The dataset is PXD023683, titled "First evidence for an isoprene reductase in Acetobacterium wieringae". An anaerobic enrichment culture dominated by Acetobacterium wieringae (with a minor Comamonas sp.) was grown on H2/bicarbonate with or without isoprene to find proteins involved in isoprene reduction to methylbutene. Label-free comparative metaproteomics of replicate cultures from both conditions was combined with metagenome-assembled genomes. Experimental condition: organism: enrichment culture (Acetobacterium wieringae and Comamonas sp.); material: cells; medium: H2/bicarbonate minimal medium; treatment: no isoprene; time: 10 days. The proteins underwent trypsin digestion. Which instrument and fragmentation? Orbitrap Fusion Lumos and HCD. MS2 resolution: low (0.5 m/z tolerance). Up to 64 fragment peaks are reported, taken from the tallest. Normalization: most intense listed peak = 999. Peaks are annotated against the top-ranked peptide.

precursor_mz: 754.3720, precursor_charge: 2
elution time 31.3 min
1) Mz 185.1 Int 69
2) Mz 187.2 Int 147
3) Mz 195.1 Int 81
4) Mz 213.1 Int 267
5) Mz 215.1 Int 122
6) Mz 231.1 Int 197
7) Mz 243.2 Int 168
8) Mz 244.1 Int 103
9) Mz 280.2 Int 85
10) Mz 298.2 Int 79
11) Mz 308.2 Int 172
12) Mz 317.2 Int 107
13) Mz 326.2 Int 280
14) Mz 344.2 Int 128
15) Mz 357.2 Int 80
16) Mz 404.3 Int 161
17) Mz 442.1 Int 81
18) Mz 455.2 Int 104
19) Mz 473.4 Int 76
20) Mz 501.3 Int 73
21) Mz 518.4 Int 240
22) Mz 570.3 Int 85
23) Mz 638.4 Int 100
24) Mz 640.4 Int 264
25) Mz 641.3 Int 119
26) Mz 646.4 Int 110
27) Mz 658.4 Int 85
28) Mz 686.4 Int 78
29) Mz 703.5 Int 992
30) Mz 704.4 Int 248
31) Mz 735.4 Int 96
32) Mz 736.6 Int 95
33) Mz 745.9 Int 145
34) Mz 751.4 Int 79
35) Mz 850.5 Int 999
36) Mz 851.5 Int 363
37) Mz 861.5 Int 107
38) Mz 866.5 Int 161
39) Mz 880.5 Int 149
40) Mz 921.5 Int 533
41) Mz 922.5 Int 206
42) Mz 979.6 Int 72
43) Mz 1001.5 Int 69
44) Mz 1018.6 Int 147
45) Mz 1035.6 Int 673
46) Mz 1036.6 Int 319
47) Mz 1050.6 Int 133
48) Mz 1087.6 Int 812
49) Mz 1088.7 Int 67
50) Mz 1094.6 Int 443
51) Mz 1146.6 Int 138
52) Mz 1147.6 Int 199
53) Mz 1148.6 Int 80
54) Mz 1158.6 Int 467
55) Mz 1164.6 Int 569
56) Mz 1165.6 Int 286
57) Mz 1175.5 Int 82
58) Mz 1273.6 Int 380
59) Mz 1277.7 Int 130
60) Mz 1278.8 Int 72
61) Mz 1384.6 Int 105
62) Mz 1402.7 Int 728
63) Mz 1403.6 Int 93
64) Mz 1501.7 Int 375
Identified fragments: 317.2 (y3) | 404.3 (y4) | 518.4 (y5) | 646.4 (y6) | 703.5 (y7) | 850.5 (y8) | 921.5 (y9) | 1035.6 (y10) | 1164.6 (y11) | 1277.7 (y12) | 231.1 (b2) | 344.2 (b3) | 473.4 (b4) | 658.4 (b6) | 243.2 (y2-17) | 501.3 (y5-17) | 686.4 (y7-17) | 1018.6 (y10-17) | 1146.6 (y11-18) | 1147.6 (y11-17) | 213.1 (b2-18) | 326.2 (b3-18) | 455.2 (b4-18) | 570.3 (b5-17) | 640.4 (b6-18) | 704.4 (y7 M+1) | 851.5 (y8 M+1) | 922.5 (y9 M+1) | 1036.6 (y10 M+1) | 1148.6 (y11-17 M+1) | 1165.6 (y11 M+1) | 1278.8 (y12 M+1)
Leading candidate: ETIENAFGQNSGIK
Estimated confidence: 99%
Alternative assignments: -
Modifications: none
Calculated monoisotopic mass: 1506.7314 Da
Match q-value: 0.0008
Measured neutral mass: 1506.729 Da